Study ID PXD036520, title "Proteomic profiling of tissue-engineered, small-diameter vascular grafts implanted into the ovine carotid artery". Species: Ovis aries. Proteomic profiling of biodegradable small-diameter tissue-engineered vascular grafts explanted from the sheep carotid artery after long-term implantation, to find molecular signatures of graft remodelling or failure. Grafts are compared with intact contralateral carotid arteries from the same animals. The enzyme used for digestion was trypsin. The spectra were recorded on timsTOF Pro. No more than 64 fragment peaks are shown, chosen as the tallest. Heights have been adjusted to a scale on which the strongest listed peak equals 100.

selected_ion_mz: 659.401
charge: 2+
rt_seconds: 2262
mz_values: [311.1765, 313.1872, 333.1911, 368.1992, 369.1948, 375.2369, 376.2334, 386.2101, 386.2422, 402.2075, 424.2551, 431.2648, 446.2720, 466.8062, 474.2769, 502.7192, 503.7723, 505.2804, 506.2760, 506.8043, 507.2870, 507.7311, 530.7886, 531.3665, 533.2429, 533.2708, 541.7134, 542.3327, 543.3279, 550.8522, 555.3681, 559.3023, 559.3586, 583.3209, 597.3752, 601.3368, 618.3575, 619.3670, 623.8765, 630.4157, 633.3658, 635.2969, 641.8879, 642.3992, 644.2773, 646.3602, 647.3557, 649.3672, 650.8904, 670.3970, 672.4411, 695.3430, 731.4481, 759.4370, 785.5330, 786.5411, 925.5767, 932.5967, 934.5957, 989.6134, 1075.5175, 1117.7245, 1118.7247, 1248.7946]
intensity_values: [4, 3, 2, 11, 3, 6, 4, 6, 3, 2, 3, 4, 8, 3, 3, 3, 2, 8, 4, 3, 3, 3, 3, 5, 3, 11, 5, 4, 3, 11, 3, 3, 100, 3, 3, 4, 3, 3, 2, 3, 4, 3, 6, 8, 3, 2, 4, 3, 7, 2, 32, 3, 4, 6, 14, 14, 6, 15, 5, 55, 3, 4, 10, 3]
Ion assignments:
- y3 +SLR, 375.2369
- y4 +A, 446.2720
- y5 +L, 559.3586
- y6 +L, 672.4411
- y7 +L, 785.5330
- y8 +F, 932.5967
- y8++, 466.8062
- y9 +G, 989.6134
- y10 +K, 1117.7245
- y11++ +E, 623.8765
- b4, 386.2101
- b5 +F, 533.2708
- b6 +L, 646.3602
- b7 +L, 759.4370
- y5-NH3, 542.3327
- y10-NH3++, 550.8522
- b3-H2O, 311.1765
- b4-H2O, 368.1992
- b10-H2O++, 506.8043
- b10-NH3++, 507.2870
- a5, 505.2804
- a7, 731.4481
- parent-NH3++, 650.8904
- internal KGF, 333.1911
- internal GFLL, 431.2648
- y7 13C, 786.5411
Top candidate: AEKGFLLLASLR
Conf.: confident
PTMs: none
Formula: C61H104N16O16
Bonds covered: 9 of 11
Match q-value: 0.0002
Measured neutral mass: 1316.787 Da